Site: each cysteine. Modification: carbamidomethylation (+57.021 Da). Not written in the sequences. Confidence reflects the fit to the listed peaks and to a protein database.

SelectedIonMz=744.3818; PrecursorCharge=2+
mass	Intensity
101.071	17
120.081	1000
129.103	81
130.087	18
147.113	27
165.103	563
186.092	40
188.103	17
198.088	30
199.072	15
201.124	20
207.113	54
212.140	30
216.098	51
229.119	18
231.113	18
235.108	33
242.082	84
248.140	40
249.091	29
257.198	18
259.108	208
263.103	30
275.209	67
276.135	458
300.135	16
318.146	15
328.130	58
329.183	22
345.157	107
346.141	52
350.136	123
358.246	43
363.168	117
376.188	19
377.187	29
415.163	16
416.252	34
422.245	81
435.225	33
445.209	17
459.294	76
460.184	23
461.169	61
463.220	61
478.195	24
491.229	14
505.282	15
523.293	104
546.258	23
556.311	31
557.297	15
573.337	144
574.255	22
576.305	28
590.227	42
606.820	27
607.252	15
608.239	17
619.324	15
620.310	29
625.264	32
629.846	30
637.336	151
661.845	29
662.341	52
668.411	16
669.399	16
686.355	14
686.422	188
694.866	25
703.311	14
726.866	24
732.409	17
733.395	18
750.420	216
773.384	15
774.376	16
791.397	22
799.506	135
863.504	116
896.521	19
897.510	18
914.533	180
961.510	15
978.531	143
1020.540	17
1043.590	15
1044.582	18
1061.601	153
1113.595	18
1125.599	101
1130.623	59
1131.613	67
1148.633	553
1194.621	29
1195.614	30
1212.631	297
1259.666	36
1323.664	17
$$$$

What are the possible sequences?
FQSFDILNTM[Oxidation]KK [very strong]

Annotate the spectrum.
101.071 imm. Q; 120.081 imm. F; 129.103 y1-H2O; 130.087 y1-NH3; 147.113 y1; 188.103 int. QS-CO; 198.088 int. QS-H2O; 201.124 int. DI-CO; 207.113 int. SF-CO; 216.098 int. QS; 229.119 int. DI; 235.108 int. SF; 248.140 a2; 249.091 int. TM[Oxidation]; 257.198 y2-H2O; 259.108 b2-NH3; 263.103 int. FD; 275.209 y2; 276.135 b2; 329.183 int. LNT; 345.157 b3-H2O; 346.141 b3-NH3; 350.136 int. SFD; 358.246 y3-CH4SO; 363.168 b3; 376.188 int. FDI; 377.187 int. TM[Oxidation]K; 422.245 y3; 459.294 y4-CH4SO; 463.220 int. SFDI; 478.195 int. QSFD; 491.229 int. NTM[Oxidation]K; 505.282 y4-H2O; 523.293 y4; 573.337 y5-CH4SO; 606.820 y10²⁺; 607.252 b5-H2O; 608.239 b5-NH3; 619.324 y5-H2O; 620.310 y5-NH3; 625.264 b5; 637.336 y5; 661.845 y11-H2O²⁺; 686.422 y6-CH4SO; 732.409 y6-H2O; 733.395 y6-NH3; 750.420 y6; 799.506 y7-CH4SO; 863.504 y7; 914.533 y8-CH4SO; 961.510 y8-NH3; 978.531 y8; 1061.601 y9-CH4SO; 1125.599 y9; 1148.633 y10-CH4SO; 1194.621 y10-H2O; 1195.614 y10-NH3; 1212.631 y10

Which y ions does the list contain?
y1, y2, y3, y4, y5, y6, y7, y8, y9 and y10.

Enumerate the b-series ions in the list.
b2, b3 and b5.

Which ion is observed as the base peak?
At m/z 120.081 the ion is imm. F, which denotes the immonium ion of phenylalanine.